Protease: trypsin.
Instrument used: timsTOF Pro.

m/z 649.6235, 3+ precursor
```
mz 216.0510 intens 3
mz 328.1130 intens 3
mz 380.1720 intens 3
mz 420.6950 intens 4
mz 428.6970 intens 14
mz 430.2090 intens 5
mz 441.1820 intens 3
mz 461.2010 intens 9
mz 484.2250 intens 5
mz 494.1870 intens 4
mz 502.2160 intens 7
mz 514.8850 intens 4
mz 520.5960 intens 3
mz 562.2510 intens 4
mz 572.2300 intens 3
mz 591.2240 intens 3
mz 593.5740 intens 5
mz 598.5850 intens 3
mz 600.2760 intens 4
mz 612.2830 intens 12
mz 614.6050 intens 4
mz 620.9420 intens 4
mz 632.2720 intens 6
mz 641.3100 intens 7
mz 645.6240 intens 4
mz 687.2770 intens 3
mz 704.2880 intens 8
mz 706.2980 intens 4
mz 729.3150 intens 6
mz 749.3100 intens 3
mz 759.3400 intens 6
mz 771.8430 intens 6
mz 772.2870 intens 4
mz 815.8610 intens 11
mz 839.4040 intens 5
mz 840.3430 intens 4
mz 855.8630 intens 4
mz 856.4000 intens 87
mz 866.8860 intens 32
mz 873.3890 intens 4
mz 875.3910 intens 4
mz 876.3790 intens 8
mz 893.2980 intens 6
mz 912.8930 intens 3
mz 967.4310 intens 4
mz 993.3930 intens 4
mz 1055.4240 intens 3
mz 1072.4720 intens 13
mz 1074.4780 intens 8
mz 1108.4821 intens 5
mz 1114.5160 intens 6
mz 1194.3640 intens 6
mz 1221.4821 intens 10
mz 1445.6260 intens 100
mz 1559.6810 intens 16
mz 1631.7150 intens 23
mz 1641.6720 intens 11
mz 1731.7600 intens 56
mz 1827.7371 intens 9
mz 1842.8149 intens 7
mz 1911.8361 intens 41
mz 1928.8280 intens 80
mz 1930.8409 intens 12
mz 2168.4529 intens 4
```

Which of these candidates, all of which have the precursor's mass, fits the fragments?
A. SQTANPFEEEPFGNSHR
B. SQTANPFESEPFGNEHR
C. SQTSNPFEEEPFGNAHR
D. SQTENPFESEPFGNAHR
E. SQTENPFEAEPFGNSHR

B, which is SQTANPFESEPFGNEHR. Count of matched b and y ions: 7 for A, 10 for B, 2 for C, 2 for D and 2 for E.

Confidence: 0.99
Identified fragments:
  1445.6260 y12
  856.4000 y7
  1731.7600 y15
  1559.6810 y13
  428.6970 y7(2+)
  1072.4720 y9
  612.2830 y5
  815.8610 y14(2+)
  461.2010 int PFES
  502.2160 b5
  1842.8149 y16-17
  729.3150 b7-17
  771.8430 y13-17(2+)
  759.3400 y6
  430.2090 int ANPF
  484.2250 y8-18(2+)
  875.3910 b8
  967.4310 y8-18
  380.1720 y6(2+)